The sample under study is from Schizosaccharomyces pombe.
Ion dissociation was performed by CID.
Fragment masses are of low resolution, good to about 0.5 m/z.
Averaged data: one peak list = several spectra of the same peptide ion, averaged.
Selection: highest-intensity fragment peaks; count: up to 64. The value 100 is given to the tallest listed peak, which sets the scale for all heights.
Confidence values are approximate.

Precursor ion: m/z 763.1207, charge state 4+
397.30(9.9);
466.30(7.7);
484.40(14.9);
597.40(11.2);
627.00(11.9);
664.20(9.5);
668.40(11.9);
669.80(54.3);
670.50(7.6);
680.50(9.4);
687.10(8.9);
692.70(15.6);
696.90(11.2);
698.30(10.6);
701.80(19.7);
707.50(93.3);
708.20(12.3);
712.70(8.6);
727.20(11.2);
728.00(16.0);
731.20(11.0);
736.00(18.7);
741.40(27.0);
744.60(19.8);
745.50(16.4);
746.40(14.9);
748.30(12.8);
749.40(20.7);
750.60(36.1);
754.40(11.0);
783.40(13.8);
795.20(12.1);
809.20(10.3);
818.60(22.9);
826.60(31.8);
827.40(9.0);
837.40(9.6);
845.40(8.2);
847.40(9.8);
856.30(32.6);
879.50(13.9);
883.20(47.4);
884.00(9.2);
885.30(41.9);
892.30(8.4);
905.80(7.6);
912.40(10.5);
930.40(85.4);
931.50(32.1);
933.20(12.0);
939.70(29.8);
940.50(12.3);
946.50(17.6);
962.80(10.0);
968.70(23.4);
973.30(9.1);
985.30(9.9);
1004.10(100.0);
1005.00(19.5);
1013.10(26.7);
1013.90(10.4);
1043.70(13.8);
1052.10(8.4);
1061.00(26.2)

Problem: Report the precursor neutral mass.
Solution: 3048.454 Da, which is the difference m/z − 1.00728 multiplied by 4.

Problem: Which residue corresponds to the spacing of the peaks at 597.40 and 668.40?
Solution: Spacing 71.00 -> alanine (A), residue mass 71.04.

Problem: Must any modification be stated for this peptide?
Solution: Yes, record oxidation on M10.

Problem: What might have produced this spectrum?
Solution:
1. SSHPIEVPIM(+15.99)HDYEINQIFDAISYSK | 99%

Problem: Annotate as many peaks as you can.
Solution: b17++ at 1004.10, b18+++ at 707.50, y8 at 930.40, b17+++ at 669.80, b15++ at 883.20, b23+++ at 885.30, b7 or b19-H2O+++ at 750.60, b22+++ at 856.30, y8 isotope at 931.50, b14++ at 826.60, y4 at 484.40, y7 at 783.40, y9 at 1043.70, y6 at 668.40, y5 at 597.40, y8-H2O at 912.40, y3 at 397.30, b8 at 847.40, b12++ at 680.50, y4-H2O at 466.30

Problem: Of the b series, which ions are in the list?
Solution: b8, b12, b14, b15, b17, b18, b22 and b23.

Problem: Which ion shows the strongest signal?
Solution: It is b17++ at m/z 1004.10: the first 17 residues (SSHPIEVPIMHDYEINQ), charge 2+.